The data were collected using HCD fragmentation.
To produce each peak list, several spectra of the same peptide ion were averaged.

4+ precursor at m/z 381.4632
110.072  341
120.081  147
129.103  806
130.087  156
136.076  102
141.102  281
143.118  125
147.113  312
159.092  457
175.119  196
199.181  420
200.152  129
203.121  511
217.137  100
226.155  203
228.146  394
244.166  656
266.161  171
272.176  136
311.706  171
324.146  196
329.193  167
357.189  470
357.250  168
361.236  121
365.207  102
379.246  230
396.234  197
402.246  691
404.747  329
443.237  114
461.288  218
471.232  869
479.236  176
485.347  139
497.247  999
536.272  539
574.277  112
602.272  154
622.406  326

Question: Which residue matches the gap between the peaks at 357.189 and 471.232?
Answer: A gap of 114.043 fits asparagine (N), residue mass 114.043.

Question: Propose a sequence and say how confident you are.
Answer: RAENMLWHKLPK, very high, 99%

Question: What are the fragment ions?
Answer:
- y1, 147.113
- y2, 244.166
- y3, 357.250
- y4, 485.347
- y5, 622.406
- y5++, 311.706
- y6++, 404.747
- y7++, 461.288
- b2, 228.146
- b3, 357.189
- b4, 471.232
- b5, 602.272
- y1-H2O, 129.103
- y1-NH3, 130.087
- y2-H2O, 226.155
- y6-NH3++, 396.234
- a2, 200.152
- a3, 329.193
- a4, 443.237
- a5, 574.277
- internal-HK, 266.161
- internal-WH, 324.146
- internal-HKL, 379.246
- imm. H, 110.072
- imm. W, 159.092

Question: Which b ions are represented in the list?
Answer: b2, b3, b4 and b5.

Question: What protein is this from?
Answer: Bifunctional aldehyde-alcohol dehydrogenase AdhE (adhE, P0A9Q7), residues 447 to 458.

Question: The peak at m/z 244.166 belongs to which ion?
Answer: The signal at m/z 244.166 corresponds to y2, namely the last 2 residues (PK), charge 1+.

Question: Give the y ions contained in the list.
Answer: y1, y2, y3, y4, y5, y6 and y7.